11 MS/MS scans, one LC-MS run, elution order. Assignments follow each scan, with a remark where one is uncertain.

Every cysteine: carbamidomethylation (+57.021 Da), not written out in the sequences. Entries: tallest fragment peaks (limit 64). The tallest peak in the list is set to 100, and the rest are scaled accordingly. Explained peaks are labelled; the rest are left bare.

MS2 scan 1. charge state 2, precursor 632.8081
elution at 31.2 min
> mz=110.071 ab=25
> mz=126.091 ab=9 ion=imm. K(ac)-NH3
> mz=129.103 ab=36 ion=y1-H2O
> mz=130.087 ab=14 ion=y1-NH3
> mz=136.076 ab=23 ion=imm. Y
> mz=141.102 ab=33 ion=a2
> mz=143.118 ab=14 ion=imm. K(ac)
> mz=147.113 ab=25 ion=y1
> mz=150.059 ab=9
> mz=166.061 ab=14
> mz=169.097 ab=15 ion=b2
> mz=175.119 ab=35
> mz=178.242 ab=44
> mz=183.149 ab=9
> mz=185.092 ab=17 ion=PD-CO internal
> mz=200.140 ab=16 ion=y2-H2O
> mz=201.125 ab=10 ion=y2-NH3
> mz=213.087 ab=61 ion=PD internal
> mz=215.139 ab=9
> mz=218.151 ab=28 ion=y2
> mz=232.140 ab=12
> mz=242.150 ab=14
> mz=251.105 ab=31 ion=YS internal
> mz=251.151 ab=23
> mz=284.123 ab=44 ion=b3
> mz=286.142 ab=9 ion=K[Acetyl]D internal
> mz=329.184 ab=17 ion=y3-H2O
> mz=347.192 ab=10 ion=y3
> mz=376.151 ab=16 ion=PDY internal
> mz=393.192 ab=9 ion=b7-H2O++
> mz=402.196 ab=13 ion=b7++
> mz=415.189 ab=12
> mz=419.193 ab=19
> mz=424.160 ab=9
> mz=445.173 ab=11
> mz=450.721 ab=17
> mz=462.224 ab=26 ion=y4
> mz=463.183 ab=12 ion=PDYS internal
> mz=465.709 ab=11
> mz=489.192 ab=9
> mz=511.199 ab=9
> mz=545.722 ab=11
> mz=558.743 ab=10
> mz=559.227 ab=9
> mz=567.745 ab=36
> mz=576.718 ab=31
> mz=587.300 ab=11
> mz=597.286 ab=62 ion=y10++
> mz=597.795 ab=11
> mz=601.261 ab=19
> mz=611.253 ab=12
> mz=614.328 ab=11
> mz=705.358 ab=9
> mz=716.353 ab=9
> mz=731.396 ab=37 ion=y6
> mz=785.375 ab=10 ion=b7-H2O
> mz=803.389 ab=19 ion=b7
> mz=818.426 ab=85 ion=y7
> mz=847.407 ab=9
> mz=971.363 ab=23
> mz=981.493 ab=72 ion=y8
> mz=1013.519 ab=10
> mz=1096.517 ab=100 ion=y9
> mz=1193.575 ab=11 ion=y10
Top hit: APDYSVK[Acetyl]DEAK, fairly high
Calculated monoisotopic mass: 1263.5983 Da

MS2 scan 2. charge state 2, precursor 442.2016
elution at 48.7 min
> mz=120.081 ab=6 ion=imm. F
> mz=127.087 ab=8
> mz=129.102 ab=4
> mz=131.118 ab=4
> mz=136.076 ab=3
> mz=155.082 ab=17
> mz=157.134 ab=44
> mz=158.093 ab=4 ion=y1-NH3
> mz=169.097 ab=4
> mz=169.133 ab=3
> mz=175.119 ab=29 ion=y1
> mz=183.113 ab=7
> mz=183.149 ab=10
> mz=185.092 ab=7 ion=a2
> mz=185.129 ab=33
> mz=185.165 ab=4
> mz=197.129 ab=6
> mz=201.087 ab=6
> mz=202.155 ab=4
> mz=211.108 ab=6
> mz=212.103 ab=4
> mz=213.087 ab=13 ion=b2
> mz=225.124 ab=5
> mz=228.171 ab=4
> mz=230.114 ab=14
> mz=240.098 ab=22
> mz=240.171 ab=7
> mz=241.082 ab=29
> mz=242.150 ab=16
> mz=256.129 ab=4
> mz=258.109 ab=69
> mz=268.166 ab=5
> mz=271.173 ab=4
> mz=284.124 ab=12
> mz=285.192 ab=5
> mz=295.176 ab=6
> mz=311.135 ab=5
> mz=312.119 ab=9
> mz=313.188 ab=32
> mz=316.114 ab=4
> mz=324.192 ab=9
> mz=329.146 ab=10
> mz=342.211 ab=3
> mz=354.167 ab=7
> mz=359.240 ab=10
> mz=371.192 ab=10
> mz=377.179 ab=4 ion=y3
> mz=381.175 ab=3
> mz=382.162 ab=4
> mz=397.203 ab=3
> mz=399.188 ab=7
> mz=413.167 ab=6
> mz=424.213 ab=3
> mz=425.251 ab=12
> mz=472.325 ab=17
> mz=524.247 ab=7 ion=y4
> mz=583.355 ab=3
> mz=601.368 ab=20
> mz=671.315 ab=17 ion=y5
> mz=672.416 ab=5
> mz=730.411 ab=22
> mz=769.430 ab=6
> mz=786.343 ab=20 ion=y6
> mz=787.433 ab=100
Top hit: PDFFSDR, medium

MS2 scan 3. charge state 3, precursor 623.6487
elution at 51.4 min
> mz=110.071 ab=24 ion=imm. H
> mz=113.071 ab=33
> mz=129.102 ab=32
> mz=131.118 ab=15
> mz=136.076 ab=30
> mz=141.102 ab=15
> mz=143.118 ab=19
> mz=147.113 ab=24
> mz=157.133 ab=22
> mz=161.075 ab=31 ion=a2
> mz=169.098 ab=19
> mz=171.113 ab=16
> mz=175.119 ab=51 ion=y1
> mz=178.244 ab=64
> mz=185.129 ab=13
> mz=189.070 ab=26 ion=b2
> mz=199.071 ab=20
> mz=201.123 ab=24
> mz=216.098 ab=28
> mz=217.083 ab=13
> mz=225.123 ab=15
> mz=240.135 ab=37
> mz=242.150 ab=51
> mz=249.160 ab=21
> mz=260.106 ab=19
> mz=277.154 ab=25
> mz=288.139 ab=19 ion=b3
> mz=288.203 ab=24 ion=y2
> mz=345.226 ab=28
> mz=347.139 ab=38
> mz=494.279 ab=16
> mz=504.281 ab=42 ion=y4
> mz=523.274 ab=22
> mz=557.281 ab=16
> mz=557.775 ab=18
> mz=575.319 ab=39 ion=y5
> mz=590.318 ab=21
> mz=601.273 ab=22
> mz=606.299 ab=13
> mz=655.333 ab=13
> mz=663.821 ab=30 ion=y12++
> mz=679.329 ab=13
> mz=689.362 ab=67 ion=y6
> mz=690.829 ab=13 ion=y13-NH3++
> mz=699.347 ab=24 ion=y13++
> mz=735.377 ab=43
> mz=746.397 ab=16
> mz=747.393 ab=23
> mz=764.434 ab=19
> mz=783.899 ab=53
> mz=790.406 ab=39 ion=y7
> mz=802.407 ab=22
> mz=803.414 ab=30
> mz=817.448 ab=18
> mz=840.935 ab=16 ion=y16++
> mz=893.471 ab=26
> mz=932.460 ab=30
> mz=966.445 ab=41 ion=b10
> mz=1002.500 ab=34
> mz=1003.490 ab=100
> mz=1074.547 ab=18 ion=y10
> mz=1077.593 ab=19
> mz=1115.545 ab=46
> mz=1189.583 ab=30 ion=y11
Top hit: GMVAIAHN[Deamidated]GNLTNASELR, fairly high
Calculated monoisotopic mass: 1867.9210 Da

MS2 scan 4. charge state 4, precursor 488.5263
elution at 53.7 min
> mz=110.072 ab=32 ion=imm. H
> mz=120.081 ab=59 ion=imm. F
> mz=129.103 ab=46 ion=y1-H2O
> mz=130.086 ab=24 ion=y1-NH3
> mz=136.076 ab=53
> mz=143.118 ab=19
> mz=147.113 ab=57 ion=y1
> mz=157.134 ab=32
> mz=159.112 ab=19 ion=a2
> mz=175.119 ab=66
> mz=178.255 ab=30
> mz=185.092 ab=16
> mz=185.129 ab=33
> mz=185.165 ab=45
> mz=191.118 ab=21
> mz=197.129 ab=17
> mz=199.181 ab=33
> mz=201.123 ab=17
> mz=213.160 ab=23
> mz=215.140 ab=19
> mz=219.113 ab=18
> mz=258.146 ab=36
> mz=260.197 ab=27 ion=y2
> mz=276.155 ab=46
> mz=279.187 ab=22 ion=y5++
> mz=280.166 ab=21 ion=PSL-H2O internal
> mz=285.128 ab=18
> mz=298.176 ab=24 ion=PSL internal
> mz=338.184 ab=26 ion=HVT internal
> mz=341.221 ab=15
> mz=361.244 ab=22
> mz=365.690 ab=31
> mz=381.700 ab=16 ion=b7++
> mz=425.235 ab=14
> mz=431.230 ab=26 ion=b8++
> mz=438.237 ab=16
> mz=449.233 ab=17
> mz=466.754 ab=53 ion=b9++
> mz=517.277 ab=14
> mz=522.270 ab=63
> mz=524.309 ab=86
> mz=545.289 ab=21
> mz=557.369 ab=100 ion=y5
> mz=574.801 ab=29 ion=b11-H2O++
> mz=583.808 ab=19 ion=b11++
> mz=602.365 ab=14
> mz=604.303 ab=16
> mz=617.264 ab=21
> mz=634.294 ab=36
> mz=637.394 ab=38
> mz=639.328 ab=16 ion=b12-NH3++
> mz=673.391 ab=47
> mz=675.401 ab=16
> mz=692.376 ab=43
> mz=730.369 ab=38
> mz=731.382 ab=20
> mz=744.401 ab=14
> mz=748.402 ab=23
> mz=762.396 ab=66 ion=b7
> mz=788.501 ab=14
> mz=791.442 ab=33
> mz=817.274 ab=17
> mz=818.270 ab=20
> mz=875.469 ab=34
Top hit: VSHVTTHVAFSQVPSLIK via the M+1 peak, fairly high
Calculated monoisotopic mass: 1949.0734 Da

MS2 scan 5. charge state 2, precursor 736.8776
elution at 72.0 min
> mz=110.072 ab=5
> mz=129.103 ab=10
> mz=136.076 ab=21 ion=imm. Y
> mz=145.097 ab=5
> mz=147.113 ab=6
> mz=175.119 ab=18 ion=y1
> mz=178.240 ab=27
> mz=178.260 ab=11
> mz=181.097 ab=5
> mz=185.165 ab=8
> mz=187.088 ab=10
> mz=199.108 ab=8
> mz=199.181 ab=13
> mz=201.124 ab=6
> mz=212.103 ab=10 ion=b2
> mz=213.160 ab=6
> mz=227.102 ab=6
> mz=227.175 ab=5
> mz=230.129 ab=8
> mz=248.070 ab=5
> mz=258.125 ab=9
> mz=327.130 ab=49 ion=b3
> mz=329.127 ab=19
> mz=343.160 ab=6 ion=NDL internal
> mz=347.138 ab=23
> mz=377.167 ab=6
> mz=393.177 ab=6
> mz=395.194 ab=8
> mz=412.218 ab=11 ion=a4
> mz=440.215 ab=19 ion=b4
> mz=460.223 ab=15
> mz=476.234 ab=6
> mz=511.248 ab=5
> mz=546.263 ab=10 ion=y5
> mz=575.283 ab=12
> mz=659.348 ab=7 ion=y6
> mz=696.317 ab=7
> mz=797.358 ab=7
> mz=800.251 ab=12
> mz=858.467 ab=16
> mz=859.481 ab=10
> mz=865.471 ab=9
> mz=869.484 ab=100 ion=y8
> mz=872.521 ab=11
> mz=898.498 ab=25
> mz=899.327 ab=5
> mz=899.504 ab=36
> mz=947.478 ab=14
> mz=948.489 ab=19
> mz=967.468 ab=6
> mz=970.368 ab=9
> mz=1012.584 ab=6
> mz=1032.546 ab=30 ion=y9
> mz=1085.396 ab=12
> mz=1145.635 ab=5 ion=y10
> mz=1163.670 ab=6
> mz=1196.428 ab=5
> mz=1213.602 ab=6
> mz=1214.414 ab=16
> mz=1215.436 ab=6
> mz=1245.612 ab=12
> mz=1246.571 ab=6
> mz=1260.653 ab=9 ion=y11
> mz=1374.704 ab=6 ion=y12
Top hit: PNDLYPLLGQGER via the M+1 peak, fairly high
Calculated monoisotopic mass: 1470.7467 Da

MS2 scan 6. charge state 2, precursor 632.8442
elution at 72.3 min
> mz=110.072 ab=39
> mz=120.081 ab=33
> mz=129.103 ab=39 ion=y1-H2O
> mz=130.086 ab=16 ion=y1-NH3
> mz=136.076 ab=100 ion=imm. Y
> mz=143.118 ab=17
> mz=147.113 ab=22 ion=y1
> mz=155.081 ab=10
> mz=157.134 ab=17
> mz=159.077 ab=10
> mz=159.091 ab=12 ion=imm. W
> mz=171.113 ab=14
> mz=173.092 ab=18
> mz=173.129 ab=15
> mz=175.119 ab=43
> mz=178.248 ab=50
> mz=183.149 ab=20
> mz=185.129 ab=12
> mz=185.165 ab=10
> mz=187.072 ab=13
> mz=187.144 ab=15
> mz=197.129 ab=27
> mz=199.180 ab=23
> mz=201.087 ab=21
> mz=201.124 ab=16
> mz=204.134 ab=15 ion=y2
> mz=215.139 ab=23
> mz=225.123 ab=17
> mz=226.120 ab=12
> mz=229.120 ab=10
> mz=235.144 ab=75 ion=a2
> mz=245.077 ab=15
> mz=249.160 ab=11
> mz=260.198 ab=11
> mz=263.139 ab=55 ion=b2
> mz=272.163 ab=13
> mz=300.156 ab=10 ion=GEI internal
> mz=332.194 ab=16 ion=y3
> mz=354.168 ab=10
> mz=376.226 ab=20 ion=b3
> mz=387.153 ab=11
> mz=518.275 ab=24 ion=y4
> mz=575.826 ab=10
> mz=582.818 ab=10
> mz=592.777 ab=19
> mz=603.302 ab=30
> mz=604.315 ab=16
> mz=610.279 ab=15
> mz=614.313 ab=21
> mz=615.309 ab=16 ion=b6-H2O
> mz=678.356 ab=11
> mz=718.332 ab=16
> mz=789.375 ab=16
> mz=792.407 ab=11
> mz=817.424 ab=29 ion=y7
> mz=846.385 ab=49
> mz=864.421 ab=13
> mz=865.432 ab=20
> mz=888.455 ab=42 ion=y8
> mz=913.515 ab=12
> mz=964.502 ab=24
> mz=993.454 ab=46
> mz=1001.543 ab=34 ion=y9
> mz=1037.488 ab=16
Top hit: VYLAGEIWQGK via the M+1 peak, high
Calculated monoisotopic mass: 1262.6659 Da

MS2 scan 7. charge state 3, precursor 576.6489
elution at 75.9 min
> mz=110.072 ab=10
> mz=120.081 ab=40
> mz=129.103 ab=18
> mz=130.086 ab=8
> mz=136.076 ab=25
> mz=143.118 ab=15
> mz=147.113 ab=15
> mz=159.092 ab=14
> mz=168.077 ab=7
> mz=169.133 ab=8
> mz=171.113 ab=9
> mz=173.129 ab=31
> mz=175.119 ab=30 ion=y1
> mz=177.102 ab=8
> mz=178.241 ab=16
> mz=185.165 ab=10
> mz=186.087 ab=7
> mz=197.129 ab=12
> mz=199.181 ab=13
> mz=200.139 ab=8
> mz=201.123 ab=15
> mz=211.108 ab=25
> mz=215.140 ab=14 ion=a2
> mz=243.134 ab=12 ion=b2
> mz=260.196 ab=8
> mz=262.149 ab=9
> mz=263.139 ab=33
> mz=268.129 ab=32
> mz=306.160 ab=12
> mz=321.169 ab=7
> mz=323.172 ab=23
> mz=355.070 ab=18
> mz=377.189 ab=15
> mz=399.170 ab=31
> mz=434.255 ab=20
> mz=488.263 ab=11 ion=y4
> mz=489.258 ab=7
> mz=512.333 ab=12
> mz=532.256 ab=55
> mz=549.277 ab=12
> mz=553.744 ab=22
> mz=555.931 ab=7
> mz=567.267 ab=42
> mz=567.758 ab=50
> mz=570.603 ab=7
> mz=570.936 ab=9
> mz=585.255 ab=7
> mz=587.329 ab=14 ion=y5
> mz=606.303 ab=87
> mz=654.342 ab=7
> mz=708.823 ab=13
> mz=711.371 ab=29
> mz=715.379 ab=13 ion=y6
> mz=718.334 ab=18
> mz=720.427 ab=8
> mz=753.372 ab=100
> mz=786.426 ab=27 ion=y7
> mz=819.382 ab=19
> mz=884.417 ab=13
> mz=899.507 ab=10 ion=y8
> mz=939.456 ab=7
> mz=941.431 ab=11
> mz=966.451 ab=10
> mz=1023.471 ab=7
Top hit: LEASLNQALAQVQQGR via the M+2 peak, fairly high
Calculated monoisotopic mass: 1724.9169 Da

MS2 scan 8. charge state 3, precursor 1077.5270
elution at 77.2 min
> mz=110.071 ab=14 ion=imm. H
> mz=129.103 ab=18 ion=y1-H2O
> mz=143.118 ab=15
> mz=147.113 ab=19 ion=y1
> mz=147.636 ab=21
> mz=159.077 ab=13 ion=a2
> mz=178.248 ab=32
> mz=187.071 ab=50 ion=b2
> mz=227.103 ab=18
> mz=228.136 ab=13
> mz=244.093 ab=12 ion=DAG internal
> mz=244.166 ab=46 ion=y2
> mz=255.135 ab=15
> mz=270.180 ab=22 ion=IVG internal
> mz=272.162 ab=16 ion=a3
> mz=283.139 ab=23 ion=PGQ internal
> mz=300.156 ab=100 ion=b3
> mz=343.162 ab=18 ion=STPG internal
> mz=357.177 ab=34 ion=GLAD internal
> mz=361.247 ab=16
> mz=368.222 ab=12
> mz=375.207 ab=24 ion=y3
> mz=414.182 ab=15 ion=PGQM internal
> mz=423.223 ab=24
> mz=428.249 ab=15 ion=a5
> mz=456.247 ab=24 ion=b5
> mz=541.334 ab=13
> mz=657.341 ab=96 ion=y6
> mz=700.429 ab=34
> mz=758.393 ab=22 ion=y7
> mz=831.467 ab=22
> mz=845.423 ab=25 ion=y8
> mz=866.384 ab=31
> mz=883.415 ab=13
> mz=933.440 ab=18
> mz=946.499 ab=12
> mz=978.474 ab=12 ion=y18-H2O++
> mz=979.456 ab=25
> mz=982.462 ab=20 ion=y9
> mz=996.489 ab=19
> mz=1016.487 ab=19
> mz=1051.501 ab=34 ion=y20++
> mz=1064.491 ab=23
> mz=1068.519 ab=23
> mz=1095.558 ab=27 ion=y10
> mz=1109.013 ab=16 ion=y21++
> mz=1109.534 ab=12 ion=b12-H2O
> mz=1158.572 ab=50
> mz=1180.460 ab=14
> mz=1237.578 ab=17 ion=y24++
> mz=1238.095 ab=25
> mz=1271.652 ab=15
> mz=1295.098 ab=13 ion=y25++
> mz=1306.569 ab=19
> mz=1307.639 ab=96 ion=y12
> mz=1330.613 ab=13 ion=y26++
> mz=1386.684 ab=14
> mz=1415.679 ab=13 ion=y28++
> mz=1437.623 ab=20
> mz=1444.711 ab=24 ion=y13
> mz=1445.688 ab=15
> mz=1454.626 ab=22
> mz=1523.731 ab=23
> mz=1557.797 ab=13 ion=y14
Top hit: GEIVGLADSGLDAGSVDDIHPDLHSTPGQMPK via the M+2 peak, high
Calculated monoisotopic mass: 3227.5405 Da

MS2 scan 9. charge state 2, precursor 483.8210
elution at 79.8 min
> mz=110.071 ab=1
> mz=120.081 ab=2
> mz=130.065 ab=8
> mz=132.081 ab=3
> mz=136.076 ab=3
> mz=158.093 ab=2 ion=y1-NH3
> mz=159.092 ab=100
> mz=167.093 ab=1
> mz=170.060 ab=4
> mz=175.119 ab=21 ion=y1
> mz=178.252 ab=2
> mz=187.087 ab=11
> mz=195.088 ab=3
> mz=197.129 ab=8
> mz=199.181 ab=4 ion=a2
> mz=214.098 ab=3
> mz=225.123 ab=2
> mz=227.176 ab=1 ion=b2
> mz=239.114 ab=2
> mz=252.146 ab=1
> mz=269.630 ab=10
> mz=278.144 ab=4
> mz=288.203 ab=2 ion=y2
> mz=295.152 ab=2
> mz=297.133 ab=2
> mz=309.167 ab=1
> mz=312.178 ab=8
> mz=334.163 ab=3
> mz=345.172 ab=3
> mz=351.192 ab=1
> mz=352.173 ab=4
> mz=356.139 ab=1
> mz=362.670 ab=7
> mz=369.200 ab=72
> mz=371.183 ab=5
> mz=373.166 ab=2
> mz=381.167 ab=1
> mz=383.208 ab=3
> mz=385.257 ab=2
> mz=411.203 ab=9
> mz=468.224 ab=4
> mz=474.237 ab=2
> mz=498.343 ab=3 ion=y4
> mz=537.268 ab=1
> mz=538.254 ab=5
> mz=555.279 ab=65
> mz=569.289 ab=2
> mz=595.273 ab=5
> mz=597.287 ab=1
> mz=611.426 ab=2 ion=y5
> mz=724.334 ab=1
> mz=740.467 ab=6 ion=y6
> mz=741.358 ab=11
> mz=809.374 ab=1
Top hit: LIEIPIIR, medium

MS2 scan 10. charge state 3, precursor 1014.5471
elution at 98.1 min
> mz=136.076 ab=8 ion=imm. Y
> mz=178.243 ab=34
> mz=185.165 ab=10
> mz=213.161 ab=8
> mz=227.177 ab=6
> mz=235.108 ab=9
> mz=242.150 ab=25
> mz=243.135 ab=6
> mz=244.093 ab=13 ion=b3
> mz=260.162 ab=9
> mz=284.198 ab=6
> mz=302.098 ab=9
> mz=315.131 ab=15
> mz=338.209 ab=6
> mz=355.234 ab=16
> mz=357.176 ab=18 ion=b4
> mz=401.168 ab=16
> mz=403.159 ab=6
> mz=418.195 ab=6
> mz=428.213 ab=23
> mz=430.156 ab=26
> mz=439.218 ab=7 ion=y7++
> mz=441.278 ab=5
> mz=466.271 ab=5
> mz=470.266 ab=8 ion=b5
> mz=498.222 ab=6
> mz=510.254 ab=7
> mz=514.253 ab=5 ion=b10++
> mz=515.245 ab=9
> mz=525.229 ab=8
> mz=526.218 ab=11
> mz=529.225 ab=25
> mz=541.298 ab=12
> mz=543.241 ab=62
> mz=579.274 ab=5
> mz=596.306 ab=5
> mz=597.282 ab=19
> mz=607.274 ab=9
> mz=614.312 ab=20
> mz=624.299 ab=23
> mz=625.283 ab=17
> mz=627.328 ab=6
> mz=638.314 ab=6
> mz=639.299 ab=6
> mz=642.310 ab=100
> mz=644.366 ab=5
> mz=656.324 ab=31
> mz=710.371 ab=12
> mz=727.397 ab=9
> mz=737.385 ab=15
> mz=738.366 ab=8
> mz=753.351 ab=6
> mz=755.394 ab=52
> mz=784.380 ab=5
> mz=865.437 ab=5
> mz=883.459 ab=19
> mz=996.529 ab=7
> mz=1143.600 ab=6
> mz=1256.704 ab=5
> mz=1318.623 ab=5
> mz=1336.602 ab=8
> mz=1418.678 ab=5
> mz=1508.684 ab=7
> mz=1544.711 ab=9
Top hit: EGGLLTGNREILIYYTRITEPLYEAR via the M+1 peak, low

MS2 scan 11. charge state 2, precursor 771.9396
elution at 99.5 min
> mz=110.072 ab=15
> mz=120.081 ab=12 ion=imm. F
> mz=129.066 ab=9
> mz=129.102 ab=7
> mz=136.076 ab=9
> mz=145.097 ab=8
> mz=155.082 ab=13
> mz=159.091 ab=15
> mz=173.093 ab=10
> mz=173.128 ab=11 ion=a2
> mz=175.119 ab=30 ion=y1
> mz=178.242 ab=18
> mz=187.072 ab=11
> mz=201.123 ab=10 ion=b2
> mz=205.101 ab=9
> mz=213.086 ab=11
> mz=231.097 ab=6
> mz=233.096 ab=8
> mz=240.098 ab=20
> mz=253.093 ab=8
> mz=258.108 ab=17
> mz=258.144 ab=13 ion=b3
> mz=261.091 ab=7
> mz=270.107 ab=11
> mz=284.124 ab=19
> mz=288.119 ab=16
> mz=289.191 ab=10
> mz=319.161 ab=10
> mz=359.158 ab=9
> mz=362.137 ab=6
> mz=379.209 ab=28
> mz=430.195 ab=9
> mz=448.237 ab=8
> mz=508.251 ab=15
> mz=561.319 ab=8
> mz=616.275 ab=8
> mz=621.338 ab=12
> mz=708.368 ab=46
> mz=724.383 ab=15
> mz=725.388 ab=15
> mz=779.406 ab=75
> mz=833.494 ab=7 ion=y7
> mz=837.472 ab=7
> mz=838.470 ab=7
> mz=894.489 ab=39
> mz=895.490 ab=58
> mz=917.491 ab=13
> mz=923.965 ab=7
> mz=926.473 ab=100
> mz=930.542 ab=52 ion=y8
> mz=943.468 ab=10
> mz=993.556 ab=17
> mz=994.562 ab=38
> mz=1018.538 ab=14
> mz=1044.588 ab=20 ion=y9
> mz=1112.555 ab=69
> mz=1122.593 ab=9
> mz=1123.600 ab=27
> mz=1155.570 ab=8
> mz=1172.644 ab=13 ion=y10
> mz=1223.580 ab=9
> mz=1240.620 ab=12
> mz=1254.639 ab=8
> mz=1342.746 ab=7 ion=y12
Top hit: SIGLQNPGLEVFLR, high
Calculated monoisotopic mass: 1541.8566 Da
Cleavage: one end was not made by the enzyme

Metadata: Sample source (organism): Moorella thermoacetica ATCC 39073. Recorded for this sample: strain: ATCC 39073. For digestion, trypsin was used. For these measurements the instrument was Orbitrap Fusion Lumos and fragmentation was done by HCD.